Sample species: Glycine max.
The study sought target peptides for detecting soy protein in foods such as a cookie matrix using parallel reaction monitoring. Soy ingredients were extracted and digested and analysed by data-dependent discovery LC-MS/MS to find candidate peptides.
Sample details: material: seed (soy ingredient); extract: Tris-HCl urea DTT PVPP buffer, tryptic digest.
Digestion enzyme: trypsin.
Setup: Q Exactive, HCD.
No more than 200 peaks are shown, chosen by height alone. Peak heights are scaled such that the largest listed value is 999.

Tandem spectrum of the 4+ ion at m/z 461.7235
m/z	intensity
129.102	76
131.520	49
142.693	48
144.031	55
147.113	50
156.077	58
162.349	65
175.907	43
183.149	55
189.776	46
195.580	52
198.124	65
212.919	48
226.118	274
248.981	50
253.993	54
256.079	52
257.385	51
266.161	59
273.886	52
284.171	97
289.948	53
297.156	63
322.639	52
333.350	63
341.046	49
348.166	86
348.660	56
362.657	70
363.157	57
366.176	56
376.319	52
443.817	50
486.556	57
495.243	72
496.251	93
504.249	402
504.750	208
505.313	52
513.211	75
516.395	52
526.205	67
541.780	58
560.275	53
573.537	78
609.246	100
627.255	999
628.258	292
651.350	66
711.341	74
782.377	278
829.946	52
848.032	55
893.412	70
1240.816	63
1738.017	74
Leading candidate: EHVM[+15.9949]NPLPQATNPDHK - confident, 99%
PTMs: oxidation on M4 | Monoisotopic mass: 1842.8683 Da | Mass error: -1.8 ppm | Bonds covered: 10 of 15 | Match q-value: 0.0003 | Species: Glycine max
Peaks accounted for:
m/z 147.113: y(1)
m/z 284.171: y(2)
m/z 496.251: y(4)
m/z 711.341: y(6)
m/z 782.377: y(7)
m/z 504.249: y(9)²⁺
m/z 366.176: b(3)
m/z 513.211: b(4)
m/z 627.255: b(5)
m/z 362.657: b(6)²⁺
m/z 129.102: y(1)-H2O
m/z 266.161: y(2)-H2O
m/z 893.412: y(8)-NH3
m/z 495.243: y(9)-H2O²⁺
m/z 348.166: b(3)-H2O
m/z 609.246: b(5)-H2O
m/z 198.124: internal-PQ-CO
m/z 226.118: internal-PQ
m/z 297.156: internal-PQA
m/z 363.157: b(6)²⁺ isotope
m/z 504.750: y(9)²⁺ isotope
m/z 628.258: b(5) isotope